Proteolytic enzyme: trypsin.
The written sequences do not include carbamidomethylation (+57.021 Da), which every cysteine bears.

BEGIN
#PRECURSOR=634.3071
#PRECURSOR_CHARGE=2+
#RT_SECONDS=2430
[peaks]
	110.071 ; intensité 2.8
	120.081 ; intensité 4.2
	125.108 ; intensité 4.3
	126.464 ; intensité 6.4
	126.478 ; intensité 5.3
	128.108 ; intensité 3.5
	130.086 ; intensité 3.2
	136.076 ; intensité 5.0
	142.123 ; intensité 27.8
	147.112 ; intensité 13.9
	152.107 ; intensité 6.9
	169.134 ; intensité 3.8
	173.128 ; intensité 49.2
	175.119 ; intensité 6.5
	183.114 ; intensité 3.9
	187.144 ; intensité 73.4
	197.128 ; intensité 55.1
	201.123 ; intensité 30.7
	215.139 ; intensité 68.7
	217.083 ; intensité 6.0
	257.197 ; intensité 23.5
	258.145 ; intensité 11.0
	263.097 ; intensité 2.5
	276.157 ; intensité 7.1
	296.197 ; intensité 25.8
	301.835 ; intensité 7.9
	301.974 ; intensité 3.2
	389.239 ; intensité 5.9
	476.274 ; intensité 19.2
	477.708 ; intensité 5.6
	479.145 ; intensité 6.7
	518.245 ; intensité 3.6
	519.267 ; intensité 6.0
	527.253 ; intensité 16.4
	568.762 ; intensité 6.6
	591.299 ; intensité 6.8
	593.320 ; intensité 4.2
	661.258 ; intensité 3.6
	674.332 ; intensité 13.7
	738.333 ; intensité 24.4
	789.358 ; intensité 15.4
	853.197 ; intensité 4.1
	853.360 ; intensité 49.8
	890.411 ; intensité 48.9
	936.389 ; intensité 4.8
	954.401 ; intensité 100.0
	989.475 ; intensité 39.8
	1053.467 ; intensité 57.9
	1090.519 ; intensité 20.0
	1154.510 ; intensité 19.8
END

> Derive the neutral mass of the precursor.
1266.600 Da, which is the difference m/z − 1.00728 multiplied by 2.

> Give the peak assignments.
954.401 → y8
187.144 → a2
215.139 → b2
1053.467 → y9
197.128 → b2-H2O
853.360 → y7
173.128 → internal-TV-CO
890.411 → y8-CH4SO
989.475 → y9-CH4SO
201.123 → internal-TV
296.197 → b3-H2O
738.333 → y6
1090.519 → y10-CH4SO
1154.510 → y10
476.274 → y4
789.358 → y7-CH4SO
147.112 → y1
674.332 → y6-CH4SO
258.145 → y2-H2O
276.157 → y2
591.299 → y5
479.145 → internal-TDM(+15.99)D
568.762 → y10-H2O^2+
217.083 → internal-TD
389.239 → y3
477.708 → y8^2+
936.389 → y8-H2O
183.114 → internal-TV-H2O
130.086 → y1-NH3

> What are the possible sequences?
ITVTDM(+15.99)DSIEK [99%]

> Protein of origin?
Ubiquitin-activating enzyme E1 1 (SMACR_01774, A0A8S9A3E3), residues 475 to 485.